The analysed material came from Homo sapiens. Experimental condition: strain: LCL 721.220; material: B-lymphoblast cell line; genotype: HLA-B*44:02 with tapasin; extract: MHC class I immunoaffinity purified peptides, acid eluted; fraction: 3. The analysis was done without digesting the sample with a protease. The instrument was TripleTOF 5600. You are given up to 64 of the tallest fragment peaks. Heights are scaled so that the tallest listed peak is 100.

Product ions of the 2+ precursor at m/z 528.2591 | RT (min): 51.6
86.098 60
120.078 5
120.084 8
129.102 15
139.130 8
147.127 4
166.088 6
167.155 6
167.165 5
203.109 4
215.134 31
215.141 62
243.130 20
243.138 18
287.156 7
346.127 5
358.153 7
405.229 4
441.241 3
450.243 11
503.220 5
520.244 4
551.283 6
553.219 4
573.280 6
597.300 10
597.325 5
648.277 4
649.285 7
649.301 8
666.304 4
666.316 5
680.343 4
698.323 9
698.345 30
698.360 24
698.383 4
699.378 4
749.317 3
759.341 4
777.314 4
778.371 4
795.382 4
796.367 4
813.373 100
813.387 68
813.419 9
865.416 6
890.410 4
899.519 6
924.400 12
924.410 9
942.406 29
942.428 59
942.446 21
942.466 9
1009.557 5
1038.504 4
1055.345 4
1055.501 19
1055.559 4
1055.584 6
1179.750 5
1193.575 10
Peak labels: 166.088 is y1, 450.243 is y3, 597.325 is y4, 698.360 is y5, 813.387 is y6, 942.428 is y7, 243.130 is b2, 680.343 is y5-18, 795.382 is y6-18, 796.367 is y6-17, 924.410 is y7-18, 215.141 is a2, 86.098 is immonium L/I, 120.078 is immonium F
Proposed sequence: IEDTFRQF
ID confidence: 99%
Theoretical neutral mass: 1054.5084 Da; Intensity explained: 40%; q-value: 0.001; Species: Homo sapiens; Measured neutral mass: 1054.504 Da